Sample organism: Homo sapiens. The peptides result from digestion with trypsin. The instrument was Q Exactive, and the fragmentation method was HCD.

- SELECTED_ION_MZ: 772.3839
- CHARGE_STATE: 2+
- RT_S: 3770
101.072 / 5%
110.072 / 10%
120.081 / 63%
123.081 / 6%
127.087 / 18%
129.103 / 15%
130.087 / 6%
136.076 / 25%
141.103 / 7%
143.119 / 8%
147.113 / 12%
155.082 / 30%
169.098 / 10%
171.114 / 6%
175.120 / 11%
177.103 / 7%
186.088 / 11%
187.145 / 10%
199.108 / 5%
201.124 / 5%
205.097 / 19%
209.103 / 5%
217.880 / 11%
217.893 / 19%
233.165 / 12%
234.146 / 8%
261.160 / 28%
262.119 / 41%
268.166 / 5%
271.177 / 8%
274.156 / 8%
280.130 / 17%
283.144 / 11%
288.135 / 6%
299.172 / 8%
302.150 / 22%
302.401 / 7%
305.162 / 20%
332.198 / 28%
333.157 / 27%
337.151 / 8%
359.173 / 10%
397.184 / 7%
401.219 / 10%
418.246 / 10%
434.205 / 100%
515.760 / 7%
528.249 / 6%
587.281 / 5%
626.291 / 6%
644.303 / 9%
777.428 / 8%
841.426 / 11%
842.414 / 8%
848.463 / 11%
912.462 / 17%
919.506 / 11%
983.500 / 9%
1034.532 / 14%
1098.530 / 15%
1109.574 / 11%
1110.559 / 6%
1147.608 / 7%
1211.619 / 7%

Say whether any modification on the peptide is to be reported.
Yes. What should be reported: a diglycine remnant of ubiquitin on K10 and oxidation on M11.

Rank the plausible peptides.
#1 FGGALDAAAK(+114.04)M(+15.99)FSK (prob. 99%)

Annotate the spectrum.
- imm(F), 120.081
- y1-H2O, 129.103
- y1-NH3, 130.087
- y1, 147.113
- a2, 177.103
- internal GGA, 186.088
- b2, 205.097
- y2, 234.146
- b3, 262.119
- internal GGAL, 299.172
- a4, 305.162
- b4, 333.157
- y4, 528.249
- y6-CH4SO, 777.428
- y6, 841.426
- y7-CH4SO, 848.463
- y7, 912.462
- y8-CH4SO, 919.506
- y8, 983.500
- y9-CH4SO, 1034.532
- y9, 1098.530
- y10-CH4SO, 1147.608
- y10, 1211.619